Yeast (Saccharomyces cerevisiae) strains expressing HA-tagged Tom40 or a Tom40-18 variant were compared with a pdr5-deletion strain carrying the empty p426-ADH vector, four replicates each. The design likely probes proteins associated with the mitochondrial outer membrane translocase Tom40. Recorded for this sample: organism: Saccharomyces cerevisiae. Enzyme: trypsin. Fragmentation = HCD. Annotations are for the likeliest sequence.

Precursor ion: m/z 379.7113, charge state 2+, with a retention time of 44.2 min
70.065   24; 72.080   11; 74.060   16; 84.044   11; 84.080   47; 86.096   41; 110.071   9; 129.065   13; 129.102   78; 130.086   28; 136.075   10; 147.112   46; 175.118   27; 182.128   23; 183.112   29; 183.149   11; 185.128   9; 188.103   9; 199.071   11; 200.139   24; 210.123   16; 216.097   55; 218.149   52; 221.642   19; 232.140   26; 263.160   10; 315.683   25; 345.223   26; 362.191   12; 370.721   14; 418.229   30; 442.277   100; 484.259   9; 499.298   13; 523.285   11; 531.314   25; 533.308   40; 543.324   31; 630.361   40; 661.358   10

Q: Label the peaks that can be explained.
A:
m/z 70.07: imm. P
m/z 74.06: a1
m/z 86.10: imm. L/I
m/z 175.12: y1
m/z 188.10: a2
m/z 199.07: b2-NH3
m/z 216.10: b2
m/z 221.64: y4²⁺
m/z 232.14: y2
m/z 263.16: y5-H2O²⁺
m/z 345.22: y3
m/z 442.28: y4
m/z 543.32: y5

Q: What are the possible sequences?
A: TNTPIGR
Reliability: 0.99

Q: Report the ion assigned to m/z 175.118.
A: At m/z 175.118 the ion is y1, which denotes the last residue (R), charge 1+.

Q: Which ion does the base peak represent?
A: m/z 442.277 is y4: the last 4 residues (PIGR), charge 1+.

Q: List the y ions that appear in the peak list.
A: y1, y2, y3, y4 and y5.

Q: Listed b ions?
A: b2.